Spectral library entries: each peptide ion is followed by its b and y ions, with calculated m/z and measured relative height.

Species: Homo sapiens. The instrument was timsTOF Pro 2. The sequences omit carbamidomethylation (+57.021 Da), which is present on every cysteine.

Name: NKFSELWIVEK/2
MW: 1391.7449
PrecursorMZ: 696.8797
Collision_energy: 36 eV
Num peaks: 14
276.155 73 y2
375.224 37 y3
390.214 81 b3
488.308 89 y4
606.288 61 b5
674.387 61 y5
719.372 54 b6
787.471 51 y6
905.452 40 b7
916.514 16 y7
1003.546 100 y8
1018.536 14 b8
1117.604 70 b9
1150.614 33 y9

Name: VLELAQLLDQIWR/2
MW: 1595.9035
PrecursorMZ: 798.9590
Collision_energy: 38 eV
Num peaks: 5
342.202 67 b3
717.368 20 y5
943.536 20 y7
1071.595 100 y8
1123.636 95 b10

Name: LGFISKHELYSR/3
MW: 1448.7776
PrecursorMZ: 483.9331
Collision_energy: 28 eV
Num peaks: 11
318.181 29 b3
402.704 28 y6(2+)
425.214 70 y3
510.267 28 y8(2+)
538.298 100 y4
566.809 95 y9(2+)
640.343 60 y10(2+)
667.341 34 y5
668.854 60 y11(2+)
804.400 49 y6
1019.527 46 y8

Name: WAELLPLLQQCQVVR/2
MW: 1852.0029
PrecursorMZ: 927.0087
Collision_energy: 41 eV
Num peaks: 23
258.124 15 b2
274.187 4 y2
373.256 3 y3
387.166 30 b3
500.250 100 b4
501.314 3 y4
613.334 55 b5
661.345 12 y5
710.387 12 b6
789.404 8 y6
823.471 8 b7
917.462 11 y7
936.555 3 b8
1030.546 11 y8
1064.614 7 b9
1143.630 7 y9
1192.672 2 b10
1240.683 99 y10
1353.767 20 y11
1466.851 4 y12
1595.894 3 y13
1666.931 3 y14
1678.899 4 b14